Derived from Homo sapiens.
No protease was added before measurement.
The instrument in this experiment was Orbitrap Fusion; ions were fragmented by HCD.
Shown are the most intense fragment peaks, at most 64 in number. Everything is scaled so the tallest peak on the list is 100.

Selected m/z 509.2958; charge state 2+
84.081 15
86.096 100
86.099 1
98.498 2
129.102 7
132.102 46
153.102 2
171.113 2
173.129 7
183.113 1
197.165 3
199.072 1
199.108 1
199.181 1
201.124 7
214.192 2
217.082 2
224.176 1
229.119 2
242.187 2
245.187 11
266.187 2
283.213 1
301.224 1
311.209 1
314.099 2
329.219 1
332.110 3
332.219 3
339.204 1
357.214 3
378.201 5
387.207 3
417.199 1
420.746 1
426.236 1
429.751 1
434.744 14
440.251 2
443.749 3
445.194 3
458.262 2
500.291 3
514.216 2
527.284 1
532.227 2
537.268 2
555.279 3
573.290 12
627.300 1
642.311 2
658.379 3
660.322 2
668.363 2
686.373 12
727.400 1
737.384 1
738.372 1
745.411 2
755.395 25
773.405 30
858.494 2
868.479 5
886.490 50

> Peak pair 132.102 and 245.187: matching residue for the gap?
The gap is 113.085, which matches leucine or isoleucine (L/I), residue mass 113.084.

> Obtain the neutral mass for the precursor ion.
1016.577 Da, from (m/z − 1.00728) × 2.

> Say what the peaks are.
| m/z | ion |
|---|---|
| 84.081 | immonium K-NH3 |
| 86.096 | immonium L/I |
| 132.102 | y1+ |
| 173.129 | int(IS-CO) |
| 183.113 | int(IS-H2O) |
| 199.072 | int(DT-H2O) |
| 201.124 | int(IS) |
| 214.192 | a2+ |
| 217.082 | int(DT) |
| 224.176 | b2-H2O+ |
| 229.119 | int(LD) |
| 242.187 | b2+ |
| 245.187 | y2+ |
| 314.099 | int(DTD-H2O) |
| 329.219 | a3+ |
| 332.110 | int(DTD) |
| 332.219 | y3+ |
| 339.204 | b3-H2O+ |
| 357.214 | b3+ |
| 378.201 | b7-H2O++ |
| 387.207 | b7++ |
| 417.199 | int(TDIS) |
| 434.744 | b8-H2O++ |
| 440.251 | b4-H2O+ |
| 443.749 | b8++ |
| 445.194 | int(LDTD) |
| 458.262 | b4+ |
| 500.291 | precursor-H2O++ |
| 555.279 | b5-H2O+ |
| 573.290 | b5+ |
| 658.379 | a6+ |
| 668.363 | b6-H2O+ |
| 686.373 | b6+ |
| 745.411 | a7+ |
| 755.395 | b7-H2O+ |
| 773.405 | b7+ |
| 858.494 | a8+ |
| 868.479 | b8-H2O+ |
| 886.490 | b8+ |

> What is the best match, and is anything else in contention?
KLDTDISLI
Assignment confidence: high

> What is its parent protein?
Negative elongation factor C/D (NELFCD, Q8IXH7), residues 522 to 530.

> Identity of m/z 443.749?
You are looking at b8++ at m/z 443.749, which corresponds to the first 8 residues (KLDTDISL), charge 2+.

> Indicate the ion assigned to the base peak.
What appears at m/z 86.096 is immonium L/I, namely the immonium ion of leucine or isoleucine.

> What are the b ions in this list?
b2, b3, b4, b5, b6, b7 and b8.